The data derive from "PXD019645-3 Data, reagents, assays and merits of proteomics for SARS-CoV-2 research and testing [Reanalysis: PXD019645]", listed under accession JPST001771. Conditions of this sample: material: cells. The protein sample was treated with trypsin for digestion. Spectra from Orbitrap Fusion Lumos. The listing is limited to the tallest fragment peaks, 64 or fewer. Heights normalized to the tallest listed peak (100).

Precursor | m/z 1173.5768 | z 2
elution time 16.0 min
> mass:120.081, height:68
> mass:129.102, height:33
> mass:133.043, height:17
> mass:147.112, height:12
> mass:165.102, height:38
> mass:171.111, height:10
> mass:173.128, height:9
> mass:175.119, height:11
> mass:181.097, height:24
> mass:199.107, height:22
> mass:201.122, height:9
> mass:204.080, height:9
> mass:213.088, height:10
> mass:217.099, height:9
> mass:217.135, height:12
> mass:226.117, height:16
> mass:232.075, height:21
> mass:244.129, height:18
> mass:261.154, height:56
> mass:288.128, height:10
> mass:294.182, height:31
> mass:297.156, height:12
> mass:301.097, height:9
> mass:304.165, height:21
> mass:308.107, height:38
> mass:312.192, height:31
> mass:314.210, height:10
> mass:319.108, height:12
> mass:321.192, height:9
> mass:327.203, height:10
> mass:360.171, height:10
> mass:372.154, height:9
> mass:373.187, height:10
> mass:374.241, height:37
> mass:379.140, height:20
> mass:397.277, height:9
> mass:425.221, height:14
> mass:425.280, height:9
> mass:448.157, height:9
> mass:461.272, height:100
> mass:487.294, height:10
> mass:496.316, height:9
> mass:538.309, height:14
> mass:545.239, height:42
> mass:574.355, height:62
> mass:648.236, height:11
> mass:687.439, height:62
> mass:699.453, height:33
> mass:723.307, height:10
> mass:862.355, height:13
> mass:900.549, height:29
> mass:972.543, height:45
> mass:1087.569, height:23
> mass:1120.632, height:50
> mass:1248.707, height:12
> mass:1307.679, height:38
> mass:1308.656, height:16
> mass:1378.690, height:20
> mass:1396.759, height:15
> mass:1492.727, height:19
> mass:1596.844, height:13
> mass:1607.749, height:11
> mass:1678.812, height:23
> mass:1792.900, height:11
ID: GVFC(cam)ASEAEFQGYNVLLSLNK (prob. 99%)
Error: +1.2 ppm
Intensity explained: 44%
Bond coverage: 9 of 20
Observed mass: 2345.139 Da
Ions assigned: [(120.081, "imm(F)"), (129.102, "a_2+"), (133.043, "imm(C(cam))"), (147.112, "y_1+"), (244.129, "y_2-NH3+"), (261.154, "y_2+"), (301.097, "internal C(cam)AS-H2O"), (304.165, "b_3+"), (314.210, "internal LLS"), (319.108, "internal C(cam)AS"), (327.203, "internal NVL"), (374.241, "y_3+"), (379.140, "internal FC(cam)A"), (461.272, "y_4+"), (574.355, "y_5+"), (687.439, "y_6+"), (900.549, "y_8+"), (1120.632, "y_10+")]